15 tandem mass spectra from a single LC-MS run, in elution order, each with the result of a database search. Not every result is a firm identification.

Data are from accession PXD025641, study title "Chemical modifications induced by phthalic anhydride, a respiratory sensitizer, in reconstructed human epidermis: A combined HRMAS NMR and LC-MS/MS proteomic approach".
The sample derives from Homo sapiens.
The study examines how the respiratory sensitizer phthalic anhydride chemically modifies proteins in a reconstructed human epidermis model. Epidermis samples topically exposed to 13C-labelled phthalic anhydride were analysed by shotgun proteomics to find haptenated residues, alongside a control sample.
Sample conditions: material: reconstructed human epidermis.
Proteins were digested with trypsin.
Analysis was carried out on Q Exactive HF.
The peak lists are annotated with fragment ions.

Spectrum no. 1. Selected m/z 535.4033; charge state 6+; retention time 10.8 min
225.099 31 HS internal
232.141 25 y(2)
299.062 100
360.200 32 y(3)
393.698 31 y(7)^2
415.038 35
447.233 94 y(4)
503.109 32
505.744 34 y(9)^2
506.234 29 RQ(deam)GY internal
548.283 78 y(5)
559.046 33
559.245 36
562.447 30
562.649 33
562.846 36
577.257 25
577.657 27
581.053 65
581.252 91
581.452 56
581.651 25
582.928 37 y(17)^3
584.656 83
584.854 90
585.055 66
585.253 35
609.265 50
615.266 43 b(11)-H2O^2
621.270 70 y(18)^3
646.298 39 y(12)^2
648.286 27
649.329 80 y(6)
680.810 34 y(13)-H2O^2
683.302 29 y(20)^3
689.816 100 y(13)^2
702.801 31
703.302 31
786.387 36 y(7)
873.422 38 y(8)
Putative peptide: GGRQ(deam)GYHHEHSVDSSGHSGSHHSHTTSQGR - weak or GGRQGYHHEHSVDSSGHSGSHHSHTTSQGR selected as M+1 - very weak
A deamidated peptide is hard to tell from a heavier isotope of the unmodified one.

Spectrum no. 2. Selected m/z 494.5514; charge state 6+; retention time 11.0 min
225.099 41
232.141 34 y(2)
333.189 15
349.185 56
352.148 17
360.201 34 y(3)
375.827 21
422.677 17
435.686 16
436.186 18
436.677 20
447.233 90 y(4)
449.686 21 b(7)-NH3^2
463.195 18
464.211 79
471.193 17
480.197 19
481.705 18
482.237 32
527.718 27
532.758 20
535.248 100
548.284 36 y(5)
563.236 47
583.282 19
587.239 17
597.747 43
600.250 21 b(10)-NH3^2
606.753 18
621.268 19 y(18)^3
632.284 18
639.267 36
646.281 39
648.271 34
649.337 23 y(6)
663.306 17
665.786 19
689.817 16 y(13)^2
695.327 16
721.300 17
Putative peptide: (+26)-QGYHHEHSVDSSGHSGSHHSHTTSQGR - very weak

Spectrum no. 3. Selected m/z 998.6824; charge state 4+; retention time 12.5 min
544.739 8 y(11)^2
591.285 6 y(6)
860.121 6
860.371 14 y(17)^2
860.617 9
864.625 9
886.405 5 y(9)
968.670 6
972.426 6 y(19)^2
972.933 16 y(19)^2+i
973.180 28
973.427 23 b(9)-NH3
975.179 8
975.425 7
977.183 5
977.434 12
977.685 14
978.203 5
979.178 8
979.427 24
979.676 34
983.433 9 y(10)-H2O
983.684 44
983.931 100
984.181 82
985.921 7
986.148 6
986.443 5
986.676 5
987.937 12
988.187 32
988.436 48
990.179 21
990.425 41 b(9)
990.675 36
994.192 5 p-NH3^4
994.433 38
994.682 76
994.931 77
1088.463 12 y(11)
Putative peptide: QGSHHEQSVDRSGHSGSHHSHTTSQ(deam)GRSDASHGQSGSR selected as M+1 - very weak or Q(deam)GSHHEQSVDRSGHSGSHHSHTTSQGRSDASHGQSGSR selected as M+1 - very weak or QGSHHEQSVDRSGHSGSHHSHTTSQGRSDASHGQSGSR selected as M+2 - very weak or QGSHHEQ(deam)SVDRSGHSGSHHSHTTSQGRSDASHGQSGSR selected as M+1 - very weak
A deamidated peptide is hard to tell from a heavier isotope of the unmodified one.

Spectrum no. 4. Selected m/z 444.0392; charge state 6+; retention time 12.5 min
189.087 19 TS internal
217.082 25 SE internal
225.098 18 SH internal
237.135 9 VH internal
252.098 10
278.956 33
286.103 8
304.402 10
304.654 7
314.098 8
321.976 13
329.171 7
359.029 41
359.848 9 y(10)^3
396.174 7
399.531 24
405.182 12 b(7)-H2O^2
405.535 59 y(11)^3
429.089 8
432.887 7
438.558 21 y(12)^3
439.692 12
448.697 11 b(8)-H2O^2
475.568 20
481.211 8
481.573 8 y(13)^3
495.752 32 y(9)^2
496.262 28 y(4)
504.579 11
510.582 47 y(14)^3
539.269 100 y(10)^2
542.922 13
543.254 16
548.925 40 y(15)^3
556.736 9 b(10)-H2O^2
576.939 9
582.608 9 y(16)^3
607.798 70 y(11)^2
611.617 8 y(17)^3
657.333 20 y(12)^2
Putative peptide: Q(deam)RTSHSESTDSEVHSGGSHRPHSR - weak or QRTSHSESTDSEVHSGGSHRPHSR selected as M+1 - very weak
A deamidated peptide is hard to tell from a heavier isotope of the unmodified one.

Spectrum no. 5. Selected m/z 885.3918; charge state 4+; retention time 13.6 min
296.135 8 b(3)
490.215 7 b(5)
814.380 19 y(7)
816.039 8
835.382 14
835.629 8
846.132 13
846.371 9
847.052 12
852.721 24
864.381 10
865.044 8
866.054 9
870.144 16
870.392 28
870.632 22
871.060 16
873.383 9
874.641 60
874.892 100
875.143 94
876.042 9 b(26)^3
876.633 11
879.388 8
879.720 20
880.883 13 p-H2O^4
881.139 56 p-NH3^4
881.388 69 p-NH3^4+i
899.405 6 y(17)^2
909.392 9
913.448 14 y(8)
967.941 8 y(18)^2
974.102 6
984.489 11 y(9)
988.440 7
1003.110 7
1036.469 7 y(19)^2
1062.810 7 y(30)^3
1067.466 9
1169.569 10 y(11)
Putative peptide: ASHGHSADSSR(cit)QSGTHHTESSSHGQAVSSHEQAR - very weak or ASHGHSADSSRQSGTHHTESSSHGQAVSSHEQAR selected as M+1 - very weak
A deamidated peptide is hard to tell from a heavier isotope of the unmodified one.

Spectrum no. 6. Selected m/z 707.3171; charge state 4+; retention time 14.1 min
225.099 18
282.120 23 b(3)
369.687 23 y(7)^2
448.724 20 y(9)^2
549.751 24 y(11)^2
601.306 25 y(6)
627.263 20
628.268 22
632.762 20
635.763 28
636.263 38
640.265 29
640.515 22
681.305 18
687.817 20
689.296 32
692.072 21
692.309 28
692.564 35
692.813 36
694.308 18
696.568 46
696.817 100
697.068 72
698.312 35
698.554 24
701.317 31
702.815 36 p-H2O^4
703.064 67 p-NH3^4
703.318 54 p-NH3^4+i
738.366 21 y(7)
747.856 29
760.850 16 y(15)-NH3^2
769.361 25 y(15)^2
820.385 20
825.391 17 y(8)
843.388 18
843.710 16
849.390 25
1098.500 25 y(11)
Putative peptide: SGHSGYHHSHTTPQ(deam)GRSDASHGQSGPR - strong
Formula: C114H168N44O42 | Order taken from the database: S1-H3, S4-T12, P13-R16, S17-D18, G22-R27

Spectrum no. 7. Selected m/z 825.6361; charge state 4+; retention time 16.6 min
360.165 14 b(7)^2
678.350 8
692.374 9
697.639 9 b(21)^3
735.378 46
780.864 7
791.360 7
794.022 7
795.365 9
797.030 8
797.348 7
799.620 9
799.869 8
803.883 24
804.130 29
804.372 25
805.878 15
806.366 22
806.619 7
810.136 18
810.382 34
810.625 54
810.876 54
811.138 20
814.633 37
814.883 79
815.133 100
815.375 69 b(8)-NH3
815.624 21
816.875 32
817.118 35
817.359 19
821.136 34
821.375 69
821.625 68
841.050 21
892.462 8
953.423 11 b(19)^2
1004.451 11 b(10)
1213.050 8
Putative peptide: HGTTHGQIGDTTGHSHSGHGQSTQ(deam)RGSRTTGR selected as M+2 - very weak or HGTTHGQIGDTTGHSHSGHGQ(deam)STQRGSRTTGR selected as M+2 - very weak or HGTTHGQIGDTTGHSHSGHGQSTQRGSRTTGR selected as M+3 - very weak
A deamidated peptide is hard to tell from a heavier isotope of the unmodified one.

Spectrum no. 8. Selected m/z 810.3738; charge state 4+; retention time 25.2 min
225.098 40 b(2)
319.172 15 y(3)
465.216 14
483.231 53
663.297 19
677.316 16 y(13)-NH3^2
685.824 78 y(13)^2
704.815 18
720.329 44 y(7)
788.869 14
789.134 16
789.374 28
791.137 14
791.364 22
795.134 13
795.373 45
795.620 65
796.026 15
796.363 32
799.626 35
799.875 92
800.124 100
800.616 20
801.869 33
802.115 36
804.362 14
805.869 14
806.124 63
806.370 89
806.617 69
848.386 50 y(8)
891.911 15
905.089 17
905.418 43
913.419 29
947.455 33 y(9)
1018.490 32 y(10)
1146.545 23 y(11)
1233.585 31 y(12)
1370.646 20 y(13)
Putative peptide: HSGSRHHEASTHADISRHSQAVQGQSEGSR selected as M+2 - strong
Formula: C128H202N52O48 | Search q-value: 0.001 | Order taken from the database: H1-S2, G3-R17, G24-E27, G28-R30

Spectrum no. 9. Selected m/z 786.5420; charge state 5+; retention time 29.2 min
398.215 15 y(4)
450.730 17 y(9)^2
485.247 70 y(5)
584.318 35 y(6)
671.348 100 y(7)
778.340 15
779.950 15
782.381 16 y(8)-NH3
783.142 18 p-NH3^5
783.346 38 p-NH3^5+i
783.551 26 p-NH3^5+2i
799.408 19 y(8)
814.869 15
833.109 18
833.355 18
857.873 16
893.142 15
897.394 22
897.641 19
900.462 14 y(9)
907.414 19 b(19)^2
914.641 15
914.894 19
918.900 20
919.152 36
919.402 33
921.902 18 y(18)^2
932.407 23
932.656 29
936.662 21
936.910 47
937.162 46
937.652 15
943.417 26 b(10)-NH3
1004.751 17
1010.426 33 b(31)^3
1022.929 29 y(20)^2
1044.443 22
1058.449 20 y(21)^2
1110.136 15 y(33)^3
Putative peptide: GQASSAVSDR(cit)GHRGSSGSQASDSEGHSENSDTQSVSGHGK - very weak or GQ(deam)ASSAVSDRGHRGSSGSQASDSEGHSENSDTQSVSGHGK - very weak or GQASSAVSDRGHR(cit)GSSGSQASDSEGHSENSDTQSVSGHGK - very weak or GQASSAVSDRGHRGSSGSQ(deam)ASDSEGHSENSDTQSVSGHGK - very weak
The doubt is over which residue is modified.

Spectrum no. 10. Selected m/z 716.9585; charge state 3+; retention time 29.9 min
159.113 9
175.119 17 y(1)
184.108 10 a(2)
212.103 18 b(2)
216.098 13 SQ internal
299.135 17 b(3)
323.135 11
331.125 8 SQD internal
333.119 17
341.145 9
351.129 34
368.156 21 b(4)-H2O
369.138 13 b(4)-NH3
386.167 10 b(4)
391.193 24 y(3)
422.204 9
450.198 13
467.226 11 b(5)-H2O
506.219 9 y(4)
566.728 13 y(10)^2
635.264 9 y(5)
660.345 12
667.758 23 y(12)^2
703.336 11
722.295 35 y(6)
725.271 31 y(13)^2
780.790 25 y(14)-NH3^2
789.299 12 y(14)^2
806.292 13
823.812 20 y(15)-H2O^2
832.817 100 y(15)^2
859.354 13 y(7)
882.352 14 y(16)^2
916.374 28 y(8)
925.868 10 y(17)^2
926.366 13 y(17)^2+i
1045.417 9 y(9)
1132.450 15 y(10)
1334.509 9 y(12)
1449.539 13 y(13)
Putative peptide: (+26)-QGSSVSQDSDSEGHSEDSER - strong
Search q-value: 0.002 | Order taken from the database: Q1-G2, S9-D10, S18-E19

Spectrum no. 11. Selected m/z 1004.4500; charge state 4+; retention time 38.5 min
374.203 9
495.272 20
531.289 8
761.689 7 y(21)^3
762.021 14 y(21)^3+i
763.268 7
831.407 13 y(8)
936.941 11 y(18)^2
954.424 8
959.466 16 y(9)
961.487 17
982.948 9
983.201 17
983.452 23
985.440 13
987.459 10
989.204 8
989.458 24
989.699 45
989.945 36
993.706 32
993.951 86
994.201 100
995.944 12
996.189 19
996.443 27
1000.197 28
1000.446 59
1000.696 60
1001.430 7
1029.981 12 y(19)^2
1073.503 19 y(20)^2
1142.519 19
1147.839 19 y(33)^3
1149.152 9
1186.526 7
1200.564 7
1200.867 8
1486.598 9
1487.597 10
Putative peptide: TTGRRGSGHSESSDSEVHSWGSHTHSGHIQGQAGSQQR selected as M+2 - weak

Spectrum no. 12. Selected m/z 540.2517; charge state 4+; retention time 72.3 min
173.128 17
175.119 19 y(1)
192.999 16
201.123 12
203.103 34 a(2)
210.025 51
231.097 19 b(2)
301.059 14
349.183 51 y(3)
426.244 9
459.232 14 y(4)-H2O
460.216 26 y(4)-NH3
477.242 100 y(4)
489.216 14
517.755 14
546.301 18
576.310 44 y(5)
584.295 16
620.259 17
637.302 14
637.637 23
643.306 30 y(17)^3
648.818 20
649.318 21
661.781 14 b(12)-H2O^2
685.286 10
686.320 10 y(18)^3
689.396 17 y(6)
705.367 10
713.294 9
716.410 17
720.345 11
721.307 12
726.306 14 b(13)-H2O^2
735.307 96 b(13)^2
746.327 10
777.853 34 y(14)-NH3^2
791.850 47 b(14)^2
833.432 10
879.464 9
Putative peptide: TEELNKEVASNSELVQSSR, carrying a calcium ion in place of two protons (+37.947 Da) at an undetermined site - weak

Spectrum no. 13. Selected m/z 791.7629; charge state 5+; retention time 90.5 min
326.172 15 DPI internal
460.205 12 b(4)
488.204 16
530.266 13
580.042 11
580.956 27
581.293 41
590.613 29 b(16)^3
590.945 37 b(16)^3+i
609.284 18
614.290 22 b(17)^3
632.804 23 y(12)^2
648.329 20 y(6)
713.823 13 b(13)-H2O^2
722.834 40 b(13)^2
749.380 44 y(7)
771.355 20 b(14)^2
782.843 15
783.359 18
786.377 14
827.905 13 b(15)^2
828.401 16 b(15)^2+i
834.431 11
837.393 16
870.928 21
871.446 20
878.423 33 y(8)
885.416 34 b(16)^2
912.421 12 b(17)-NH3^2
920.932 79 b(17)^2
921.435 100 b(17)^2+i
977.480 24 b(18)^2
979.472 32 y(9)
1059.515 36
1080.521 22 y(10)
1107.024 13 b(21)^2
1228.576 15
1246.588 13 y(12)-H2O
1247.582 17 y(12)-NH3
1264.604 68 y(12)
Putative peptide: KSEDSKKPADDQDPIDALSGDLDSC(cam)PSTTETSQNTAK selected as M+3 - strong
Formula: C159H259N45O70S | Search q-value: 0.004 | Order taken from the database: K1-D4, S5-D13, S19-D21, L22-C25, P26-S27, S32-K37

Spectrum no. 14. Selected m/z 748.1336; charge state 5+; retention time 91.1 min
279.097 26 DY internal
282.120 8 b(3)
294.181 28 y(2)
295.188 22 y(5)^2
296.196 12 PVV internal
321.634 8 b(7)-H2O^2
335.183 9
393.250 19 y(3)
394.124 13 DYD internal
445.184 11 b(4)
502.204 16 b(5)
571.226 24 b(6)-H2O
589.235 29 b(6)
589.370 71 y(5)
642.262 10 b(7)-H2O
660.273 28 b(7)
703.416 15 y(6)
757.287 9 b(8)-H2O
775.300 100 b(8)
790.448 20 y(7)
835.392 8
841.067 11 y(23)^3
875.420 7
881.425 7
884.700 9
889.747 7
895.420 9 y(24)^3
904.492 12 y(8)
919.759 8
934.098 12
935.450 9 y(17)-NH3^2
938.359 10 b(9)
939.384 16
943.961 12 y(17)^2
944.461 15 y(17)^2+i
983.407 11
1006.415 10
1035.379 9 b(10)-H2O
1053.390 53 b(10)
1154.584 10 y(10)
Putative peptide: HGSYGSADYDYGESGFR(cit)HSQHGSVSYNSNPVVFK - strong or HGSYGSADYDYGESGFRHSQHGSVSYNSNPVVFK selected as M+1 - very weak
A deamidated peptide is hard to tell from a heavier isotope of the unmodified one.
Formula: C164H226N46O56 | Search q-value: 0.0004 | Order taken from the database: H1-S3, G12-R17, H18-V24, S25-Y26, P30-V31, F33-K34

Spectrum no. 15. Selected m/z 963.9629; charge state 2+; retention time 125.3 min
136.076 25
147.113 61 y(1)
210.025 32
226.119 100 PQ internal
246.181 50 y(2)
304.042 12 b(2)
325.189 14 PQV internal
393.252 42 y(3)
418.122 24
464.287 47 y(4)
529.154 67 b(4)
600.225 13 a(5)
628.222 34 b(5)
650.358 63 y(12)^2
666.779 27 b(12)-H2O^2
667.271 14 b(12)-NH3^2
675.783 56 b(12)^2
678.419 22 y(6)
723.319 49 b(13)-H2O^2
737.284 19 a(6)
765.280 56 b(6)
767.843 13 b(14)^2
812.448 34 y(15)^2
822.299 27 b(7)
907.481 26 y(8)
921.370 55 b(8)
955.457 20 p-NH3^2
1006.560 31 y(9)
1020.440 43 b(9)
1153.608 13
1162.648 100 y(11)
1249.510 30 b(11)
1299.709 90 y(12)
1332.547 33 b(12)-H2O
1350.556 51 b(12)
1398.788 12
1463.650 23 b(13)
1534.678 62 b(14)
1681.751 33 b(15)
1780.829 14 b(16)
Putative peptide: C(pyrocam)C(cam)PQVHGVVNDTIAFVK - strong
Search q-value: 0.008 | Order taken from the database: C1-C2, P3-Q4, N10-D11